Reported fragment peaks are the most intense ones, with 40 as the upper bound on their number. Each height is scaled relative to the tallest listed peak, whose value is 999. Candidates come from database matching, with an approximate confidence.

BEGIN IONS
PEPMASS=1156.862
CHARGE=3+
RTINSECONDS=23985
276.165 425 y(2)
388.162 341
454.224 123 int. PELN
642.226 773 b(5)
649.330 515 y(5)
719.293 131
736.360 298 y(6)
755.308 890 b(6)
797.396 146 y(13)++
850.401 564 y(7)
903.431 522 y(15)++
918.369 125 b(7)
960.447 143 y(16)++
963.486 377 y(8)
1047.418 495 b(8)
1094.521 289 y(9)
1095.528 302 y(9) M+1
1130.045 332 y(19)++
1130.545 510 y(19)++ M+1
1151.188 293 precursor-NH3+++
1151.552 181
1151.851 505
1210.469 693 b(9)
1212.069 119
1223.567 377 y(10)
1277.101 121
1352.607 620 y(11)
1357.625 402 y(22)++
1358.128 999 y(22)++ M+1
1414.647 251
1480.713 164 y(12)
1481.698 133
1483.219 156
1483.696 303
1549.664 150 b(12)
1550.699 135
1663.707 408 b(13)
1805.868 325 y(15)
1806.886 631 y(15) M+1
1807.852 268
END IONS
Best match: NTC[+57.0215]EHIYEYPELNPDLKEEMINSPFETR
Estimated confidence: very high
Also possible: nothing close
Mods: carbamidomethylation on C3; Intensity explained: 82%; Bond coverage: 17 of 27; Residues the ladder does not order: N1-H5, P10-L12, P14-D15, P24-E26, T27-R28

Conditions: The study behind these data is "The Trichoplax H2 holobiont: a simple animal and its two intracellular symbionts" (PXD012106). Sample source (organism): Trichoplax sp. H2. FASP digestion of pooled Trichoplax (10 or 30 animals), 0.8-3 ug peptide, nanoLC 75 cm C18 column with 460 min gradient, Q Exactive Plus. Sample conditions: material: whole animals. Proteins were cut into peptides with trypsin. Fragmentation was carried out by HCD.